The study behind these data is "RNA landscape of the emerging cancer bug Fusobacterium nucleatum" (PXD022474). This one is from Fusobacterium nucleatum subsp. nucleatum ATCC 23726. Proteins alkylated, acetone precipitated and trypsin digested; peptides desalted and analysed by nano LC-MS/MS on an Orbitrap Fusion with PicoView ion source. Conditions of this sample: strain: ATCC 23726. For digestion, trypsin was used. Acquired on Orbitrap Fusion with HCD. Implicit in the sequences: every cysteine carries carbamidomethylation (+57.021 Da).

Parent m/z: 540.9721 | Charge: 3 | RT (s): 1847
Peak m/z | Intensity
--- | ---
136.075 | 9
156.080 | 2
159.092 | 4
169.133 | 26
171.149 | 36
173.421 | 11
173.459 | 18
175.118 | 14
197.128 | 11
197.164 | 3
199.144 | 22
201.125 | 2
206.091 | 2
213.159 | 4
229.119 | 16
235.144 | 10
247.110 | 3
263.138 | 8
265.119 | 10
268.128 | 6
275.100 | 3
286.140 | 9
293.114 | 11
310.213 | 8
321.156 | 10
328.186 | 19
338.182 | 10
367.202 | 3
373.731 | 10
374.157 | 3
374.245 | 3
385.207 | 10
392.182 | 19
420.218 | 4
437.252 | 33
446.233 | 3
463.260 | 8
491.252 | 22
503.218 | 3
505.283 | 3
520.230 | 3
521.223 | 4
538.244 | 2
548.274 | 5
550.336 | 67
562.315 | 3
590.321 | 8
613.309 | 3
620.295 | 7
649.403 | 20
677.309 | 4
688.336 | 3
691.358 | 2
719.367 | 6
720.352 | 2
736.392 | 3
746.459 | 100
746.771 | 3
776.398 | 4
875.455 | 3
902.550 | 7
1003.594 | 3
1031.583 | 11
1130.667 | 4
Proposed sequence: VVEYVEK(fo)PVIVYR - 90%
Modified residues: formylation on K7 | Molecular formula: C77H121N17O21 | Error: +1.3 ppm | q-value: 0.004 | Protein match: Major outer membrane protein (HMPREF0397_1003, D5RCR8) | Position in protein: 34-46 | Species: Fusobacterium nucleatum | Precursor neutral mass: 1619.894 Da
Fragment ions: 175.118 -> y1 +R, 338.182 -> y2 +Y, 437.252 -> y3 +V, 550.336 -> y4 +I, 649.403 -> y5 +V, 746.459 -> y6 +P, 373.731 -> y6++, 902.550 -> y7 +K(fo), 1031.583 -> y8 +E, 1130.667 -> y9 +V, 199.144 -> b2 +VV, 328.186 -> b3 +E, 491.252 -> b4 +Y, 590.321 -> b5 +V, 719.367 -> b6 +E, 875.455 -> b7 +K(fo), 321.156 -> y2-NH3, 420.218 -> y3-NH3, 171.149 -> a2, 463.260 -> a4, 169.133 -> PV-CO internal, 197.128 -> PV internal, 201.125 -> VE-CO internal, 213.159 -> VI internal, 229.119 -> VE internal, 235.144 -> YV-CO internal, 263.138 -> YV internal, 265.119 -> EY-CO internal, 268.128 -> EK(fo)-H2O internal, 286.140 -> EK(fo) internal, 293.114 -> EY internal, 310.213 -> PVI internal, 385.207 -> VEK(fo) internal, 392.182 -> VEY internal, 521.223 -> EYVE internal, 548.274 -> YVEK(fo) internal, 136.075 -> imm. Y